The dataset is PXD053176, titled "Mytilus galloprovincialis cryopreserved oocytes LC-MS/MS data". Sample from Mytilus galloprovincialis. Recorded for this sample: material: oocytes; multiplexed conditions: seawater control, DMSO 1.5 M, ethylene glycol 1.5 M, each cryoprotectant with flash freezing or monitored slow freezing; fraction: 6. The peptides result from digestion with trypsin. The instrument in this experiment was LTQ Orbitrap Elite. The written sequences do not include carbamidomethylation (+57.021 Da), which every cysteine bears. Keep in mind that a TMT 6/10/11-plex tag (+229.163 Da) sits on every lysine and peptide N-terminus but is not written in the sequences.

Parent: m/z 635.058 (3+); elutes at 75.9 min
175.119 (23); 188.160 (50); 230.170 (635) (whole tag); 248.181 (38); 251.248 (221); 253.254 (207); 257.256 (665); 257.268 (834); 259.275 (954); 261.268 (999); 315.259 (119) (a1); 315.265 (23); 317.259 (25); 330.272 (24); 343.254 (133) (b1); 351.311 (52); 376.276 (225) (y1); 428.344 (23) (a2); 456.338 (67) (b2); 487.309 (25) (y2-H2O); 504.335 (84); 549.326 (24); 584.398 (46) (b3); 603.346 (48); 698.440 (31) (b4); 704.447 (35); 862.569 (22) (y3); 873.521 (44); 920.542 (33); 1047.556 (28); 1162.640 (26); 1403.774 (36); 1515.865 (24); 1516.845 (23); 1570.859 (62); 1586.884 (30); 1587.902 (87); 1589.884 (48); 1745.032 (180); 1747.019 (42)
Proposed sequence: LLQNQSQKEK
Reliability: fairly high
Elemental formula: C75[13C]12H150N19[15N]3O24 | Monoisotopic mass: 1902.1507 Da | Intensity explained: 21% | Protein match: Vitellogenin (MGAL_10B083961, A0A8B6F3S5) | Species: Mytilus galloprovincialis | Measured neutral mass: 1902.152 Da | Order taken from the database: Q5-Q7, K8-E9